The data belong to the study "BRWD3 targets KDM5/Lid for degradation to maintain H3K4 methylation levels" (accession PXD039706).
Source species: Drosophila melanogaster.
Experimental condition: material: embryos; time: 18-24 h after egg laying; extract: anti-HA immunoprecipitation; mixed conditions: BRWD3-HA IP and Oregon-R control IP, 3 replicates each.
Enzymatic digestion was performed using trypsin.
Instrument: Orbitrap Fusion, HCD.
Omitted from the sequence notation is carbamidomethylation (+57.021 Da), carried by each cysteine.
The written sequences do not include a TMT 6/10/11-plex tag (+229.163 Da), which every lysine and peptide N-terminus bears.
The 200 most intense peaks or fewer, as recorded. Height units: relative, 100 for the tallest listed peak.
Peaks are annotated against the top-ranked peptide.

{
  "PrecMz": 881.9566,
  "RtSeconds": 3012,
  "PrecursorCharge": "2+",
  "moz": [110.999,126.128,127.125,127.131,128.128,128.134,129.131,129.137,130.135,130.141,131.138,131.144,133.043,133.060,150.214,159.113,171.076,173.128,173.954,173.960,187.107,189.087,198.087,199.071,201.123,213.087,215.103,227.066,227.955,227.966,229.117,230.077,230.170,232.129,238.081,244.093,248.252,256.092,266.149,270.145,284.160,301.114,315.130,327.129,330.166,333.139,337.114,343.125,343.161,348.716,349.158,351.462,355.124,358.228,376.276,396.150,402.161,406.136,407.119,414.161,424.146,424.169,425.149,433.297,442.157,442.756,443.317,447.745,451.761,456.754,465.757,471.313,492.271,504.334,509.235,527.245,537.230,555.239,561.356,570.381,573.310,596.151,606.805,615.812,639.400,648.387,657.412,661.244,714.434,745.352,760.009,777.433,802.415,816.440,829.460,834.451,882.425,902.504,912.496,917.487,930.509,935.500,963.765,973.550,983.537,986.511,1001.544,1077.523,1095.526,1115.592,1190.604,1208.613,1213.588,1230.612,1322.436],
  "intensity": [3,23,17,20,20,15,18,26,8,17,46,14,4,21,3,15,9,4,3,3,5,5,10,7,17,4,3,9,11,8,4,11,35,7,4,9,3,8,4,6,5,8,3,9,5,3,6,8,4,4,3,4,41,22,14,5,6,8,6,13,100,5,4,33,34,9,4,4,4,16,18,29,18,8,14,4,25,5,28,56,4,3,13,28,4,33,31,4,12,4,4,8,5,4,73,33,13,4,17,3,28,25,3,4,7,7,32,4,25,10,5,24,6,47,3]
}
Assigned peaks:
133.060	y1
232.129	y2
358.228	b1
471.313	b2
570.381	b3
657.412	b4
714.434	b5
829.460	b6
930.509	b7
1001.544	b8
1115.592	b9
1230.612	b10
215.103	y2-17
639.400	b4-18
912.496	b7-18
983.537	b8-18
1213.588	b10-17
443.317	a2
973.550	a8
301.114	int AND
330.166	int DLT
343.161	int NDL
402.161	int DTAN
230.170	intact tag
126.128	reporter
127.125	reporter
127.131	reporter
128.128	reporter
128.134	reporter
129.131	reporter
129.137	reporter
130.135	reporter
130.141	reporter
131.138	reporter
131.144	reporter
Candidate sequences: {"QIVSGDTANDLTSVN": "99%"}
Bond coverage: 12 of 14; Order taken from the database: L11-S13